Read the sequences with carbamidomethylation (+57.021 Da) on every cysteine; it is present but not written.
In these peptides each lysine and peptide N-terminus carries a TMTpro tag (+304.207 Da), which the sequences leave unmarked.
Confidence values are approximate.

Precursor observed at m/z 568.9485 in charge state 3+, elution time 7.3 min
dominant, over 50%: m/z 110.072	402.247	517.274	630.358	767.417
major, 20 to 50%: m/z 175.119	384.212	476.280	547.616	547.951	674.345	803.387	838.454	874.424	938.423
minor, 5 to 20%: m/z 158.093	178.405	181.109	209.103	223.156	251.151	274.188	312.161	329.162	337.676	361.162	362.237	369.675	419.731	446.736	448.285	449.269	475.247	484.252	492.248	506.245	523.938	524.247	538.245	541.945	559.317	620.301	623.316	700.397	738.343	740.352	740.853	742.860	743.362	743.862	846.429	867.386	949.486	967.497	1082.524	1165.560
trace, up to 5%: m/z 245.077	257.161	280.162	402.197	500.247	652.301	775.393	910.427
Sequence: GNM[Oxidation]DEAHIDQVR
Certainty: 0.99
Molecular formula: C63[13C]7H114N20[15N]2O25S
Mass error: +0.9 ppm
Share of listed intensity explained: 85%
Backbone bonds with an ion: 11 of 11
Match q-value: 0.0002
Protein: Lysine-rich nucleolar protein 1 (KNOP1, Q1ED39)
Location: 320-331
Protein's organism: Homo sapiens
Order not shown by the fragments: none
Fragment ions:
110.072,imm H
158.093,y1-NH3+
175.119,y1+
181.109,internal-AH-CO
209.103,internal-AH
223.156,internal-HI-CO
245.077,internal-DE
251.151,internal-HI
257.161,y2-NH3+
274.188,y2+
362.237,b1+
384.212,y6++
402.247,y3+
419.731,y7++
448.285,a2+
475.247,y8-H2O++
476.280,b2+
484.252,y8++
500.247,y4-NH3+
517.274,y4+
538.245,b7++
547.616,precursor-CH4SO+++
547.951,precursor-CH4SO+++ 13C
559.317,b3-CH4SO+
623.316,b3+
630.358,y5+
652.301,b9++
674.345,b4-CH4SO+
738.343,b4+
767.417,y6+
803.387,b5-CH4SO+
838.454,y7+
867.386,b5+
874.424,b6-CH4SO+
910.427,a6+
938.423,b6+
949.486,y8-H2O+
967.497,y8+
1082.524,y9+
1165.560,y10-CH4SO+

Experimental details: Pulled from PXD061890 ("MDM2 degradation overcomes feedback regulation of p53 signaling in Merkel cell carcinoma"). The sample was sourced from Homo sapiens. Peptides were generated by digestion with trypsin. Setup: Orbitrap Fusion Lumos, HCD.